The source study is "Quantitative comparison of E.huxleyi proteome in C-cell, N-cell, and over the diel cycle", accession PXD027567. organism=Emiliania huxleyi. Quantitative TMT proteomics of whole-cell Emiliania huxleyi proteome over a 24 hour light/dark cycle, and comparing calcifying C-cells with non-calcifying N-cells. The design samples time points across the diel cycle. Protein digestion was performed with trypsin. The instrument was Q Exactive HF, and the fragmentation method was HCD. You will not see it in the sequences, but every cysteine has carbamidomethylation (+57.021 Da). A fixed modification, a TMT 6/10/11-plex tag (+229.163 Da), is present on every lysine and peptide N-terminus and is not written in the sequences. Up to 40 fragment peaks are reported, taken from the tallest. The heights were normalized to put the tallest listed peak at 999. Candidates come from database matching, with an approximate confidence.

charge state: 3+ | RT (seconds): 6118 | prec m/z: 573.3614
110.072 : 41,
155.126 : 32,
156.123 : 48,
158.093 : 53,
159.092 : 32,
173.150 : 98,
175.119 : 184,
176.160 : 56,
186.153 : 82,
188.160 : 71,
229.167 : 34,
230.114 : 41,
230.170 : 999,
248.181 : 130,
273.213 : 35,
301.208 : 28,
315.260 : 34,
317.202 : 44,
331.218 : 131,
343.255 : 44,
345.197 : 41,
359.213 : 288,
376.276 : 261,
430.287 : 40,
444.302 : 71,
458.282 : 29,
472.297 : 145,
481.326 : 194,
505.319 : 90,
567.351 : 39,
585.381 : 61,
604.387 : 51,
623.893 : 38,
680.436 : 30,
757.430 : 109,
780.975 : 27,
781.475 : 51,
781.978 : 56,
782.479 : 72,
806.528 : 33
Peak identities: 376.276 -> y_1+; 505.319 -> y_2+; 604.387 -> y_3+; 481.326 -> y_4++; 567.351 -> y_6++; 623.893 -> y_7++; 680.436 -> y_8++; 359.213 -> b_1+; 472.297 -> b_2+; 585.381 -> b_3+; 757.430 -> b_5+; 331.218 -> a_1+; 444.302 -> a_2+; 230.170 -> whole tag
Candidate peptides:
1. EILGDKVEK, very strong, 99%
Modified residues: only the fixed ones; Explained intensity: 64%; Measured neutral mass: 1717.062 Da; Residues whose order the peaks leave open: G4-D5